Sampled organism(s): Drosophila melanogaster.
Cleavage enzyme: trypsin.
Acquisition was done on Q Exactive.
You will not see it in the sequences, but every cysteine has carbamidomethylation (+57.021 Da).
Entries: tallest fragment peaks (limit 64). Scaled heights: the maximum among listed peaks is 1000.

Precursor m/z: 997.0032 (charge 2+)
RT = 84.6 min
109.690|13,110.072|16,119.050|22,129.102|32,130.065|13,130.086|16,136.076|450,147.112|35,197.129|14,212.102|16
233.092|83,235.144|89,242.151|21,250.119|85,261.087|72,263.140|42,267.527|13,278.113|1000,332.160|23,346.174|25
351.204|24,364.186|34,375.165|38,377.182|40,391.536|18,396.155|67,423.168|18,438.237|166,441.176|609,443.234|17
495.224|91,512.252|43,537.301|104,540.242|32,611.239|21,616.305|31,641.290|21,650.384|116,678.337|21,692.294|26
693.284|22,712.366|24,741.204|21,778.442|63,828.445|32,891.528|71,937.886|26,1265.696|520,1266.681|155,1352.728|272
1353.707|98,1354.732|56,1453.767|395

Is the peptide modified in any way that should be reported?
No.

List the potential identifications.
YNYVTSPNYLQLVSGFK
Confidence: 0.99

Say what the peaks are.
129.102 y1-H2O+, 130.086 y1-NH3+, 136.076 imm(Y), 147.112 y1+, 212.102 int(PN), 235.144 int(YV-CO), 242.151 int(LQ), 250.119 a2+, 261.087 b2-NH3+, 263.140 int(YV), 278.113 b2+, 346.174 int(YVT-H2O), 351.204 y3+, 364.186 int(YVT), 375.165 int(PNY), 377.182 int(NYV), 423.168 b3-H2O+, 438.237 y4+, 441.176 b3+, 512.252 a4+, 537.301 y5+, 540.242 b4+, 616.305 int(PNYLQ), 641.290 b5+, 650.384 y6+, 778.442 y7+, 891.528 y8+, 1265.696 y11+, 1352.728 y12+, 1453.767 y13+

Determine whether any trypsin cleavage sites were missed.
The peptide contains none.

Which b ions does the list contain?
b2, b3, b4 and b5.

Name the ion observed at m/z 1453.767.
You are looking at y13+ at m/z 1453.767, which corresponds to the last 13 residues (TSPNYLQLVSGFK), charge 1+.